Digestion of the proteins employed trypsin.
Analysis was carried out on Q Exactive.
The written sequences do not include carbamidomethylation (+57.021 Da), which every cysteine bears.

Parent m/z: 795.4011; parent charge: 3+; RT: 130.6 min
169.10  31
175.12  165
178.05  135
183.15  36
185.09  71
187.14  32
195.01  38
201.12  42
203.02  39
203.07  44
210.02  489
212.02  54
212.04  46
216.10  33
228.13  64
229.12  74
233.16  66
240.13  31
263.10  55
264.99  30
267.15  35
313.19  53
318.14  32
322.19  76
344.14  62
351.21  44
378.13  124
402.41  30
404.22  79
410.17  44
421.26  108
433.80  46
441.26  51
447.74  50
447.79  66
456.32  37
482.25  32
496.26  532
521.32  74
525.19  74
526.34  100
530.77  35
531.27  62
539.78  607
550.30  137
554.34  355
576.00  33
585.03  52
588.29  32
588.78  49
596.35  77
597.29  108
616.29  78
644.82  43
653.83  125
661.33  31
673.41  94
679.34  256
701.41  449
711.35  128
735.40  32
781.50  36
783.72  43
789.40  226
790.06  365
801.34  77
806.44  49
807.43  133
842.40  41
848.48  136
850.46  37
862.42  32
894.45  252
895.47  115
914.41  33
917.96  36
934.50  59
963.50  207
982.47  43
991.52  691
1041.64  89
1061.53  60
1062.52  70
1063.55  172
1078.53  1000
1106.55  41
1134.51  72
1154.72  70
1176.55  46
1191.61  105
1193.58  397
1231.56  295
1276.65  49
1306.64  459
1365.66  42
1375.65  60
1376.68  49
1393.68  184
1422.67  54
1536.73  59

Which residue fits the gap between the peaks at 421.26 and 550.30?
Here the gap is 129.04, a match for glutamate (E) with its residue mass of 129.04.

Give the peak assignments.
y1 175.12; y2 322.19; y3 421.26; y4 550.30; y5 679.34; y6 807.43; y6^2 404.22; y7 894.45; y7^2 447.74; y8 991.52; y8^2 496.26; y10 1193.58; y10^2 597.29; y12^2 711.35; y13 1536.73; y14^2 842.40; b5 441.26; b6 554.34; b7 701.41; b7^2 351.21; b8 848.48; b9 963.50; b9^2 482.25; b10 1078.53; b10^2 539.78; b11 1191.61; b12 1306.64; b12^2 653.83; b13 1393.68; b17^2 917.96; b18^2 982.47; y5-H2O 661.33; y9-NH3 1061.53; y9-NH3^2 531.27; y10-NH3 1176.55; y10-H2O^2 588.29; y10-NH3^2 588.78; b12-H2O^2 644.82; b13-H2O 1375.65; a6 526.34; a7 673.41; parent-H2O^3 789.40; internal-SP 185.09; internal-DL-CO 201.12; internal-DS 203.07; internal-GIG 228.13; internal-DL 229.12; internal-FD 263.10; internal-PSK 313.19; internal-DDL 344.14; internal-FDD 378.13; internal-FFD 410.17; internal-FFDD 525.19

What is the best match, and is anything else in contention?
RGIGGIFFDDLDSPSKEEVFR
Match confidence: confident